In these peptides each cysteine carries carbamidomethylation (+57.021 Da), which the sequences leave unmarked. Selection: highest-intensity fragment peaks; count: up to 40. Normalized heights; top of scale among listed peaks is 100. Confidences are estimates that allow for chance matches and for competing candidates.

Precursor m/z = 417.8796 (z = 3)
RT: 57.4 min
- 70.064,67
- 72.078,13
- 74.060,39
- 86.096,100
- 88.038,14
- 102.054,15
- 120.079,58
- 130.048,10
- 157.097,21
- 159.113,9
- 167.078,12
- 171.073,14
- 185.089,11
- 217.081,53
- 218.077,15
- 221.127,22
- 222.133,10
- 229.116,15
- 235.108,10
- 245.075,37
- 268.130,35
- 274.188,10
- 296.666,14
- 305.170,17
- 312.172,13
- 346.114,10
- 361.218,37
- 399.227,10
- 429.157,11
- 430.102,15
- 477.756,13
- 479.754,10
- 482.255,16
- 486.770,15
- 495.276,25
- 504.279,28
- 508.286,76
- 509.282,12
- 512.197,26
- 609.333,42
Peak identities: immonium L/I = 86.10, y4 = 508.29, immonium P = 70.06, immonium F = 120.08, a2 = 217.08, y5 = 609.33, immonium T = 74.06, b2 = 245.08, y3 = 361.22, y9^2+ = 504.28, b5-18 = 512.20, y9-18^2+ = 495.28, y5^2+ = 305.17, immonium E = 102.05, a1 = 88.04, immonium V = 72.08, b4 = 429.16, internal FS = 235.11, y2 = 274.19
Rank 1: DEPSTLTFSVR
ID confidence: 99%
Alternatives: none close
PTMs: none
Elemental formula: C54H86N14O20
Precursor error: +2.1 ppm
Matched intensity: 69%
Backbone bonds with an ion: 6 of 10
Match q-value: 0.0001
Measured neutral mass: 1250.617 Da

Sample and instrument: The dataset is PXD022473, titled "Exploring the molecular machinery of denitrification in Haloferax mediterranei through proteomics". The sample derives from Haloferax mediterranei ATCC 33500. The sample: strain: R-4 (ATCC 33500); material: membrane fraction (detergent micelles); genotype: wild type; treatment: anaerobic with 50 mM nitrate (denitrifying); time: 6 days anaerobic incubation; medium: 20% salt water with 0.5% yeast extract; extract: Triton X-100 solubilised membrane proteins; method: reversed-phase peptide LC, positive ESI QTOF, Auto MS/MS. The peptides come from proteins digested with trypsin. The experiment used CID for fragmentation.